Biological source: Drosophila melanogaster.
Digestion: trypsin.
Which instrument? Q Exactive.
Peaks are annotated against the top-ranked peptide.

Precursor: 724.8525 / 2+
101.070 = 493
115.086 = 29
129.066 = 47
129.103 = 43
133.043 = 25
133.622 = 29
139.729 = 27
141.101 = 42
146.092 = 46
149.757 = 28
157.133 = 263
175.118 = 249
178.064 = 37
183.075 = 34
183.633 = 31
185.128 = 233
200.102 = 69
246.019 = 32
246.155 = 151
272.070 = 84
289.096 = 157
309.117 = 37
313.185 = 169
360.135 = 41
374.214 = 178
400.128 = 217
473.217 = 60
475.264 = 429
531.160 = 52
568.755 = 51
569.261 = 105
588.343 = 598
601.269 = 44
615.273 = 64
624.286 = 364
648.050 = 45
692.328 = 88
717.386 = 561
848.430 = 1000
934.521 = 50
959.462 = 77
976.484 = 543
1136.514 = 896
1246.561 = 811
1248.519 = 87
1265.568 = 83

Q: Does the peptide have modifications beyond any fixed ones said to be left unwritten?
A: Yes, it carries carbamidomethylation on C4.

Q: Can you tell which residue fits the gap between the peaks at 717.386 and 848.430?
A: Peak-to-peak difference 131.044; matches methionine (M), residue mass 131.040.

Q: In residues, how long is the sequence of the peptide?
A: Residue count: 12.

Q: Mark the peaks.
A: y1+ +R 175.118; y2+ +A 246.155; y3+ +Q 374.214; y4+ +T 475.264; y5+ +L 588.343; y6+ +E 717.386; y7+ +M 848.430; y8+ +Q 976.484; y9+ +C(+57.02) 1136.514; y9++ 568.755; b2+ +LA 185.128; b3+ +Q 313.185; b4+ +C(+57.02) 473.217; b5+ +Q 601.269; y8-NH3+ 959.462; y10-H2O+ 1246.561; a2+ 157.133; internal AQ 200.102; internal QC(+57.02) 289.096; internal AQC(+57.02) 360.135; imm. Q 101.070; imm. C(cam) 133.043

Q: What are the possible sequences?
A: {"LAQC(+57.02)QMELTQAR": 0.99}

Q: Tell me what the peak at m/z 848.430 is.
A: That's y7+ at m/z 848.430, in other words the last 7 residues (MELTQAR), charge 1+.

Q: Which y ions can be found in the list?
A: y1, y2, y3, y4, y5, y6, y7, y8 and y9.

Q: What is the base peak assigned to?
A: Peak at m/z 848.430, assigned y7+: the last 7 residues (MELTQAR), charge 1+.

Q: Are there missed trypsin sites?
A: None were missed.